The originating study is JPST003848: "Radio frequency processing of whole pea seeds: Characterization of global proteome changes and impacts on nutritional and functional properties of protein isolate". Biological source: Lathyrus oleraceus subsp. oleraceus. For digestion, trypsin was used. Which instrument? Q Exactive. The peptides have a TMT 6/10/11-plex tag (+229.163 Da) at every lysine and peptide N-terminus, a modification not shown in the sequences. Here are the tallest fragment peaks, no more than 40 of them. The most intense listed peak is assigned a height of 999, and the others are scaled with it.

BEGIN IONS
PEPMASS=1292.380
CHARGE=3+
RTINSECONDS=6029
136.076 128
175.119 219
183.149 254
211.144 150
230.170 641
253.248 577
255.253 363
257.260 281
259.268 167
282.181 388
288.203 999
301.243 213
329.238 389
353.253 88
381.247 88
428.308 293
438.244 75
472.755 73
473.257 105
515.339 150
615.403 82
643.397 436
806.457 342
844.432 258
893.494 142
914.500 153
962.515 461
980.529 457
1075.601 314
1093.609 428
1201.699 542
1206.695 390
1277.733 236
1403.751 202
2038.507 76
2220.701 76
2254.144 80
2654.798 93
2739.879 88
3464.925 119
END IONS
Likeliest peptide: VVSQYSSLLAPIAVDSVLSVVDSDKPNMVDLR, 0.90
Mods: only the fixed ones
Elemental formula: C166[13C]8H290N40[15N]2O54S
Theoretical neutral mass: 3874.1167 Da
Intensity explained: 77%
Bonds covered: 15 of 31
Observed mass: 3874.118 Da
Fragment ions: 175.119 y1 | 288.203 y2 | 844.432 y7 | 1201.699 y8 | 1403.751 y10 | 329.238 b1 | 428.308 b2 | 515.339 b3 | 643.397 b4 | 806.457 b5 | 893.494 b6 | 980.529 b7 | 1093.609 b8 | 1206.695 b9 | 1277.733 b10 | 962.515 b7-18 | 1075.601 b8-18 | 301.243 a1 | 615.403 a4 | 183.149 int PI-28 | 211.144 int PI | 282.181 int LAP | 381.247 int PIAV | 136.076 Y immonium | 230.170 intact tag